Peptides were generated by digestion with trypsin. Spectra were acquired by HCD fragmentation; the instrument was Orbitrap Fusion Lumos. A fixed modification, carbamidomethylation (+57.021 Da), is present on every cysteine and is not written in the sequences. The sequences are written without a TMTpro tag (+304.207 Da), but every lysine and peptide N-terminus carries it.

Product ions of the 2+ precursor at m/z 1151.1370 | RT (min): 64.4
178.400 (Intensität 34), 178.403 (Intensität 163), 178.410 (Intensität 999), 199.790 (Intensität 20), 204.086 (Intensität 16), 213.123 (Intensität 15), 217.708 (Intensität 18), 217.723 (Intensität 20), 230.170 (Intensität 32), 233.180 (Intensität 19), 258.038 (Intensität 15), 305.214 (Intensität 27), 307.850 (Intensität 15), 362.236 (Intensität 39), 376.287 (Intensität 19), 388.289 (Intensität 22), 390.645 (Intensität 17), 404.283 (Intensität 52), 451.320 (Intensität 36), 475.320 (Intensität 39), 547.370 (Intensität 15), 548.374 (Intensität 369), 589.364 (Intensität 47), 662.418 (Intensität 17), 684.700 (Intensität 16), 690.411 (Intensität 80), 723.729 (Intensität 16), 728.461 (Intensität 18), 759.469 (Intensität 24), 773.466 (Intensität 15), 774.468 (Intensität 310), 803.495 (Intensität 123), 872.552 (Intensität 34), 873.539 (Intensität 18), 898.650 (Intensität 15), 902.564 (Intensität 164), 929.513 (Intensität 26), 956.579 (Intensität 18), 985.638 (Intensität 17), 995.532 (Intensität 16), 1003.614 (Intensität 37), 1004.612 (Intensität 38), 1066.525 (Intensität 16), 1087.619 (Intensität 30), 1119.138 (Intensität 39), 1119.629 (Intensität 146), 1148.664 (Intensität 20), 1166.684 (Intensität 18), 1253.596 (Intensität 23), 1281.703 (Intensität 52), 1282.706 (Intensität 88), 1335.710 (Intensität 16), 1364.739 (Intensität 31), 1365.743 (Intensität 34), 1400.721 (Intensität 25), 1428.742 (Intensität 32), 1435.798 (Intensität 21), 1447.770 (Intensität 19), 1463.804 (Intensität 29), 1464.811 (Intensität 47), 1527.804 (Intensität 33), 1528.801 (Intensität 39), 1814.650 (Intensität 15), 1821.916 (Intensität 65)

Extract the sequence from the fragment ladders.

The precursor, m/z 1151.1370 with charge state 2+, has neutral mass 2300.259 Da.

Starting from water plus a proton (19.018), the y series reads from the C-terminus:
y1 451.320: +432.302 = K(+304.21)
y2 548.374: +97.054 = P
y4 774.468: +226.094 = a gap, perhaps E + P
y5 873.539: +99.071 = V
Delta mass, final y ion to intact peptide (MH+): 1427.73 = an unread stretch

Reading from the N-terminal end, the b series starts at a proton (1.007):
b1 362.236: +361.229 = G with the terminal +304.21
b2 475.320: +113.084 = L/I
b3 589.364: +114.044 = N
b4 690.411: +101.047 = T
b5 803.495: +113.084 = L/I
b6 902.564: +99.069 = V
b7 1003.614: +101.050 = T
b8 1166.684: +163.070 = Y
b9 1281.703: +115.019 = D
b10 1428.742: +147.039 = M(+15.99)
b11 1527.804: +99.062 = V

The steps fix GLNTLVTYDM[Oxidation]V(226.094 Da)PK, where a mass stands for residues that they leave open. Any L could be I.

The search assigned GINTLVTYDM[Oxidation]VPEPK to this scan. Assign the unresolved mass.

226.094: PE, 226.095 by calculation
The whole peptide comes to 2300.258 Da, against 2300.259 measured.

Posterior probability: 99%
Labelled peaks:
| m/z | ion |
|---|---|
| 451.320 | y1 |
| 548.374 | y2 |
| 774.468 | y4 |
| 873.539 | y5 |
| 362.236 | b1 |
| 475.320 | b2 |
| 589.364 | b3 |
| 690.411 | b4 |
| 803.495 | b5 |
| 902.564 | b6 |
| 1003.614 | b7 |
| 1166.684 | b8 |
| 1281.703 | b9 |
| 1428.742 | b10 |
| 1527.804 | b11 |
| 956.579 | y6-CH4SO |
| 1335.710 | y9-CH4SO |
| 1148.664 | b8-H2O |
| 1364.739 | b10-CH4SO |
| 1463.804 | b11-CH4SO |
| 662.418 | a4 |
| 1119.138 | prec-CH4SO^2 |
| 305.214 | cleaved tag |
| 1004.612 | b7 13C |
| 1365.743 | b10-CH4SO 13C |
| 1464.811 | b11-CH4SO 13C |
| 1528.801 | b11 13C |